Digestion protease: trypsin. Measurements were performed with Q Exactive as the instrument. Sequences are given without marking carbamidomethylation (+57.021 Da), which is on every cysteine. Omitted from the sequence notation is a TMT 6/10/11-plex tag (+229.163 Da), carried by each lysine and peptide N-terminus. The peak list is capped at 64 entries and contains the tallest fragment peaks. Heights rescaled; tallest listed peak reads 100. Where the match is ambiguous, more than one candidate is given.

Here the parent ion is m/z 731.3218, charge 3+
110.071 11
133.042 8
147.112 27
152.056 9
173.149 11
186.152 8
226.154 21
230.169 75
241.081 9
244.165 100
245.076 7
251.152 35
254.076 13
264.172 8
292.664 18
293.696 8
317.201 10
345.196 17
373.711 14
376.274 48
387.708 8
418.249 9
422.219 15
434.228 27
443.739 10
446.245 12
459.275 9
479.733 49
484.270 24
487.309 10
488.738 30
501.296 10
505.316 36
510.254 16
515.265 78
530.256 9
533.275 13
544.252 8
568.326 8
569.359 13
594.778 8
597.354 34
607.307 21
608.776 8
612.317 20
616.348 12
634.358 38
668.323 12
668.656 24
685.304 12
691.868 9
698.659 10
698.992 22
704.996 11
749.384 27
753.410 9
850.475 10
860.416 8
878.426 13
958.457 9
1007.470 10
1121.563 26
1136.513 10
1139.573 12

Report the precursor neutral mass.
Evaluating 3 × (m/z − 1.00728) gives 2190.944 Da.

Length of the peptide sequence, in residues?
Its length is 13 residues.

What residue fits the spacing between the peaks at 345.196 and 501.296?
The gap amounts to 156.100; the matching residue is arginine (R) at residue mass 156.101.

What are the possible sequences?
- DRICS(ph)DEEEDEEK 99%

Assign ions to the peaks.
133.042 imm(C(cam)) | 230.169 cleaved tag | 251.152 b2++ | 317.201 a1 | 345.196 b1 | 376.274 y1 | 387.708 b4++ | 422.219 b5-H3PO4++ | 479.733 b6-H3PO4++ | 484.270 b2-NH3 | 487.309 y2-H2O | 501.296 b2 | 505.316 y2 | 544.252 b7-H3PO4++ | 597.354 b3-NH3 | 608.776 b8-H3PO4++ | 616.348 y3-H2O | 634.358 y3 | 698.659 p-H3PO4+++ | 698.992 p-H3PO4+++ M+1 | 749.384 y4 | 860.416 y5-H2O | 878.426 y5 | 958.457 b6-H3PO4 | 1007.470 y6 | 1136.513 y7

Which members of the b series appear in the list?
b1, b2 and b4.

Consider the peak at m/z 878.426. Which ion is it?
m/z 878.426, ion y5, the last 5 residues (EDEEK), charge 1+.

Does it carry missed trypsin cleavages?
1, namely after R2.

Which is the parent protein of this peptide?
Ubinuclein-1 (UBN1, Q9NPG3), residues 489 to 501.